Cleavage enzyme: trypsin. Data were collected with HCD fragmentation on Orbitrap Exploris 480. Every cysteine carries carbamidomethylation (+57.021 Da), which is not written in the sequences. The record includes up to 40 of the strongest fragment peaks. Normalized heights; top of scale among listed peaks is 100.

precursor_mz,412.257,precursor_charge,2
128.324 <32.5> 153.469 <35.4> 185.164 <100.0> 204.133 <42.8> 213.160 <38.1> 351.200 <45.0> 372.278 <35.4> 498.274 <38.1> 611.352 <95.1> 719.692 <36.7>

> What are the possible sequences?
VLLFFGK
Match probability: 98%

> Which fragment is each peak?
185.16: a2; 204.13: y2; 213.16: b2; 351.20: y3; 498.27: y4; 611.35: y5

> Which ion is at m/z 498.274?
You are looking at y4 at m/z 498.274, which corresponds to the last 4 residues (FFGK), charge 1+.

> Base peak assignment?
For m/z 185.164, the assignment is a2: the first 2 residues (VL), charge 1+, minus CO.